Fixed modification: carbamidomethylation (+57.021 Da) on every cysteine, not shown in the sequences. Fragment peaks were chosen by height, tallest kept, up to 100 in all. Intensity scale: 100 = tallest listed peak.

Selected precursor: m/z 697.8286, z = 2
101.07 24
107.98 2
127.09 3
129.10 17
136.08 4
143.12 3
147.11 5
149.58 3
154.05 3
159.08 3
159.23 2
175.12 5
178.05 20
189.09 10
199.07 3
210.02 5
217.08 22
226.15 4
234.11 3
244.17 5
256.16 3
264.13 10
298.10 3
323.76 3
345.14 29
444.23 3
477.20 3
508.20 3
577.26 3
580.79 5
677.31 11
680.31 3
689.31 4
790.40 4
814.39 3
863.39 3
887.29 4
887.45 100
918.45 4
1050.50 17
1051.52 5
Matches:
1. SEQYPITSENAR [confident, 99%]
Formula: C58H91N17O23
Mass error: -3.4 ppm
Matched intensity: 62%
Cleavages seen: 6 of 11
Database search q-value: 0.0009
From protein: Intron-binding protein aquarius (aqr, Q555Z2)
Protein positions: 1448-1459
Measured neutral mass: 1393.643 Da
Order taken from the database: S1-E2, T7-A11
Identified fragments: 101.07 imm(Q), 136.08 imm(Y), 175.12 y_1, 189.09 a_2, 199.07 b_2-H2O, 217.08 b_2, 345.14 b_3, 444.23 y_8²⁺, 508.20 b_4, 580.79 y_10-H2O²⁺, 677.31 y_6, 689.31 precursor-NH3²⁺, 790.40 y_7, 887.45 y_8

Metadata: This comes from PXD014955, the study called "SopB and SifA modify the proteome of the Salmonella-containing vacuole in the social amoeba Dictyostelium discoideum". Organisms in this study: Dictyostelium discoideum and Salmonella enterica subsp. enterica serovar Typhimurium str. 14028S. Conditions of this sample: fraction: gel slice 2. The protein sample was treated with trypsin for digestion. The instrument was Q Exactive, and the fragmentation method was HCD.